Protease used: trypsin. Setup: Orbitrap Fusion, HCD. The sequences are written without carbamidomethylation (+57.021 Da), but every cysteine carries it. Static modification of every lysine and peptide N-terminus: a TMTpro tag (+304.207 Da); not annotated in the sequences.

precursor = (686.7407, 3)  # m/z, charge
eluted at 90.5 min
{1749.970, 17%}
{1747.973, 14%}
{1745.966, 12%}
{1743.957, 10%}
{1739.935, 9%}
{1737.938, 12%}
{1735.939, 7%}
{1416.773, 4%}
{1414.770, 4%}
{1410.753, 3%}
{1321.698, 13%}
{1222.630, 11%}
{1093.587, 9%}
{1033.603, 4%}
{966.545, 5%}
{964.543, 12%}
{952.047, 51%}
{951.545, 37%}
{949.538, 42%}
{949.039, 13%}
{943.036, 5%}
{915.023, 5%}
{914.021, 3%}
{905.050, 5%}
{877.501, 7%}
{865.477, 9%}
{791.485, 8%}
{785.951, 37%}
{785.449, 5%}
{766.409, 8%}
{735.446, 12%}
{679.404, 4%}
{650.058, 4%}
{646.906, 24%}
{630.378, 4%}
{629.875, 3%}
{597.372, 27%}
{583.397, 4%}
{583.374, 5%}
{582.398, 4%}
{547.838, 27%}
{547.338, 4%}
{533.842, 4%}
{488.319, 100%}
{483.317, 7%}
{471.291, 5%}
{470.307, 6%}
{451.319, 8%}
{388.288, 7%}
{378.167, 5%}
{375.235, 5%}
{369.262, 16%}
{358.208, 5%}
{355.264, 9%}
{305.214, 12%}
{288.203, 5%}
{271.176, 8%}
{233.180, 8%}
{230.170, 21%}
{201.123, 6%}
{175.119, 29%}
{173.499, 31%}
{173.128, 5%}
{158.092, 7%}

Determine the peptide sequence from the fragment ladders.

Precursor m/z = 686.7407, charge = 3+, neutral mass = 2057.200 Da.

y-ion ladder, read starting at the C-terminus, from H2O plus a proton (19.018):
y1 175.119: +156.101 = R
y2 288.203: +113.084 = L/I
y3 375.235: +87.032 = S
y4 488.319: +113.084 = L/I
y6 766.409: +278.090 = a gap consistent with D + Y, or F + M, or M + M(+15.99)
y7 865.477: +99.068 = V
y8 964.543: +99.066 = V
y9 1093.587: +129.044 = E
y10 1222.630: +129.043 = E
y11 1321.698: +99.068 = V
The last y ion falls 736.51 short of MH+, which corresponds to K(+304.21) with the terminal +304.21

The steps fix KVEEVV[278.090]LSLR, where a mass stands for residues that they leave open. L = Leu or Ile.

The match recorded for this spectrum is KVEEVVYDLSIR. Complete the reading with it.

- YD: calculated 278.090, observed 278.090
The peptide's calculated mass is 2057.202 Da.

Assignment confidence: 0.99
Identified fragments:
m/z 175.119: y1
m/z 288.203: y2
m/z 375.235: y3
m/z 488.319: y4
m/z 766.409: y6
m/z 865.477: y7
m/z 964.543: y8
m/z 1093.587: y9
m/z 1222.630: y10
m/z 1321.698: y11
m/z 369.262: b1^2
m/z 483.317: b3^2
m/z 547.838: b4^2
m/z 597.372: b5^2
m/z 646.906: b6^2
m/z 785.951: b8^2
m/z 158.092: y1-NH3
m/z 271.176: y2-NH3
m/z 358.208: y3-NH3
m/z 470.307: y4-H2O
m/z 471.291: y4-NH3
m/z 877.501: b10-NH3^2
m/z 173.128: LS-CO internal
m/z 201.123: LS internal
m/z 378.167: VYD internal
m/z 305.214: tag ion